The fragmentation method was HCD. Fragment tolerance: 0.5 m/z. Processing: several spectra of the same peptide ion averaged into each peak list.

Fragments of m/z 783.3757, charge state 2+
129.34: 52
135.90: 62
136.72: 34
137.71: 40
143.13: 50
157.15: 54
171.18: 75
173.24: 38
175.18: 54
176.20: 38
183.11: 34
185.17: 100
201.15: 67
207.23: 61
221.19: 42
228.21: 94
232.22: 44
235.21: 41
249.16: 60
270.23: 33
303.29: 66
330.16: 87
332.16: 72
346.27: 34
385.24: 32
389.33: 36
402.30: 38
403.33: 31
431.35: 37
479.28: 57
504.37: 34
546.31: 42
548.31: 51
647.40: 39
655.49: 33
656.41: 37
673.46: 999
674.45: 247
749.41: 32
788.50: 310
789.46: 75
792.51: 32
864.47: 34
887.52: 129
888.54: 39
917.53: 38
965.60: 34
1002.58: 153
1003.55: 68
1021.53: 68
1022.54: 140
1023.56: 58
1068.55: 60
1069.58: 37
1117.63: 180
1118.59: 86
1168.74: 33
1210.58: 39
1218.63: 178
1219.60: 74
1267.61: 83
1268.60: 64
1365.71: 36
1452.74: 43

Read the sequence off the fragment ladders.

Charge 2+ and m/z 783.3757 put the neutral mass of the precursor at 1564.737 Da.

y series, C-terminal residue first, counted from water plus a proton (19.018):
y1 175.18: +156.16 = R
y2 232.22: +57.04 = G
y3 303.29: +71.07 = A
y4 402.30: +99.01 = V
y ion 673.46: +271.16 = tentatively D + R, order unknown
y ion 788.50: +115.04 = D
y ion 887.52: +99.02 = V
y ion 1002.58: +115.06 = D
y ion 1117.63: +115.05 = D
y ion 1218.63: +101.00 = T
y ion 1365.71: +147.08 = F
y ion 1452.74: +87.03 = S
Mass difference, last y ion to MH+: 113.00 = L/I

So far the sequence reads LSFTDDVD<gap 271.16>VAGR, with masses in place of the unread parts. L stands for leucine or isoleucine, which have the same mass.

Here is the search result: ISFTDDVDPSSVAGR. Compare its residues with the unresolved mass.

271.16 = PSS (calculated 271.117)
Total: 1564.737 Da calculated, 1564.737 Da from the precursor.

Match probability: 0.99
Annotated peaks:
673.46 y7+
788.50 y8+
674.45 y7+ isotope
1117.63 y11+
1218.63 y12+
1002.58 y10+
887.52 y9+
330.16 b3-H2O+
1118.59 y11+ isotope
789.46 y8+ isotope
1219.60 y12+ isotope
1003.55 y10+ isotope
201.15 b2+
303.29 y3+
157.15 y1-H2O+
175.18 y1+
232.22 y2+
1452.74 y14+
546.31 b5-H2O+
888.54 y9+ isotope
173.24 a2+
402.30 y4+
656.41 y7-NH3+
431.35 b4-H2O+
1365.71 y13+
183.11 b2-H2O+
655.49 y7-H2O+
385.24 y4-NH3+